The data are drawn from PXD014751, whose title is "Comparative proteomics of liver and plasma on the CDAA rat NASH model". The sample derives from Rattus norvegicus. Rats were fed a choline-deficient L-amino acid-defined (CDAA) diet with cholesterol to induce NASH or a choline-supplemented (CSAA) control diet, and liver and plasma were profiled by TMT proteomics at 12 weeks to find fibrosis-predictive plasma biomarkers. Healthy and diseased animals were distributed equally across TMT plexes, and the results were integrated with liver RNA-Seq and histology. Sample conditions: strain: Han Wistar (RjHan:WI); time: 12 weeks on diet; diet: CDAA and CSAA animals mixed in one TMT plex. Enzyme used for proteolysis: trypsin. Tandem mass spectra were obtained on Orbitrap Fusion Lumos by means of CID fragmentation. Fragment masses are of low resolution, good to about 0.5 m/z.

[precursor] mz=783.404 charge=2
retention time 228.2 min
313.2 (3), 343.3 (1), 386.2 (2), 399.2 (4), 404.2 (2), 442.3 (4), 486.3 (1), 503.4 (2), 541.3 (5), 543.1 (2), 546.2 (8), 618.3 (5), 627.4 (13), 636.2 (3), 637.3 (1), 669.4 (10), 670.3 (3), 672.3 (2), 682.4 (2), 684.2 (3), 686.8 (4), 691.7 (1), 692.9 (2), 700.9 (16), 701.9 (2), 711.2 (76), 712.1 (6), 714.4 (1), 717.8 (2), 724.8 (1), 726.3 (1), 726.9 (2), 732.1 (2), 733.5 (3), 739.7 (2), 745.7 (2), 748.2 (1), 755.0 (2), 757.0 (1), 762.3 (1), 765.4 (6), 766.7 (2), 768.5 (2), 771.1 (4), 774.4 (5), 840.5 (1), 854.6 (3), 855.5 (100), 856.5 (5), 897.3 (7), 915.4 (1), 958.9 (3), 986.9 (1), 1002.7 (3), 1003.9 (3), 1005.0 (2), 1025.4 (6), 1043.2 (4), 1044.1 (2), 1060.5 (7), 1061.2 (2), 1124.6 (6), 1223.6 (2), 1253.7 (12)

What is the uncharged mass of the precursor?
In daltons, 1564.793, from (m/z − 1.00728) × 2.

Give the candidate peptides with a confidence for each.
(tmt)-IVVQGEPGDEFF
Confidence: confident, 99%

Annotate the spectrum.
m/z 313.2: y2
m/z 541.3: b3
m/z 669.4: b4
m/z 670.3: b4 13C
m/z 711.2: y6
m/z 712.1: y6 13C
m/z 774.4: prec-H2O²⁺
m/z 855.5: b6
m/z 856.5: b6 13C
m/z 897.3: y8
m/z 1025.4: y9
m/z 1124.6: b9
m/z 1253.7: b10

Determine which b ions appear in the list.
b3, b4, b6, b9 and b10.

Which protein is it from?
cAMP-dependent protein kinase type I-alpha regulatory subunit (Prkar1a, P09456), residues 282 to 293 (shared; other genes: 1).

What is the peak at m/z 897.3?
The ion observed at m/z 897.3 is y8. It represents the last 8 residues (GEPGDEFF), charge 1+.

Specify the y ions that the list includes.
y2, y6, y8 and y9.